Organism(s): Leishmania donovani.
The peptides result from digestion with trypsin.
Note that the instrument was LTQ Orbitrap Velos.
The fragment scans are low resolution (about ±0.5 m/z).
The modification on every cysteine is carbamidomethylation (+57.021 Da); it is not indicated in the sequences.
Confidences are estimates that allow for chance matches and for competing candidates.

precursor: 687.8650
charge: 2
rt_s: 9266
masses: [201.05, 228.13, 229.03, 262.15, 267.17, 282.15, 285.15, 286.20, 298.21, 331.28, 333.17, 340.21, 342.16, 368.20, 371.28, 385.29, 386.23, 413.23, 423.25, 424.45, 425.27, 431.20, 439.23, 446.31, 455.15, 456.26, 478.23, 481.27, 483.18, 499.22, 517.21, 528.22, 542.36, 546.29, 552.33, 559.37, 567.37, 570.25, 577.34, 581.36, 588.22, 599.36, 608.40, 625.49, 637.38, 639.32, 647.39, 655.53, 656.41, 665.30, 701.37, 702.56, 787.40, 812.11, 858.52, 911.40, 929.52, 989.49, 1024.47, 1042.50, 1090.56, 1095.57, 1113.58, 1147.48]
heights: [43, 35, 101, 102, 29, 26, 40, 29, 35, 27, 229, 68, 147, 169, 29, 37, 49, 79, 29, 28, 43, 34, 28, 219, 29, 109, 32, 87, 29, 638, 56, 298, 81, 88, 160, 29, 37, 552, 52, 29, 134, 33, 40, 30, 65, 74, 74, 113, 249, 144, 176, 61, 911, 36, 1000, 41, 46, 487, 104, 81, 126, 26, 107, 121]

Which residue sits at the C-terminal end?
Lysine, symbol K.

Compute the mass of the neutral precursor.
Subtract 1.00728 from the m/z and multiply the result by 2: 1373.715 Da.

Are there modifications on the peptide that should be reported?
Negative.

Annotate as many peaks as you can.
b3: 228.13
y2: 262.15
b4-H2O: 267.17
b4: 285.15
y3: 333.17
b5-H2O: 368.20
b5: 386.23
y4: 446.31
b6-H2O: 499.22
b6: 517.21
y5-H2O: 559.37
b7-H2O: 570.25
y5: 577.34
b7: 588.22
y6-H2O: 656.41
b8: 701.37
b8 13C: 702.56
y7: 787.40
y8: 858.52
b10-H2O: 911.40
b10: 929.52
y9: 989.49
b11-H2O: 1024.47
b11: 1042.50
y10: 1090.56
b12-H2O: 1095.57
b12: 1113.58
y11: 1147.48

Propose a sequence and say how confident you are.
GGLGTMAIPMLADK (prob. 99%)

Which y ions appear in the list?
y2, y3, y4, y5, y7, y8, y9, y10 and y11.

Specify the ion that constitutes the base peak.
The peak at m/z 858.52 is assigned to y8, which represents the last 8 residues (AIPMLADK), charge 1+.

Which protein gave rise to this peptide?
thioredoxin-dependent peroxiredoxin (pxn1, Q95WZ8), residues 95 to 108 (other genes whose proteins hold it: 1).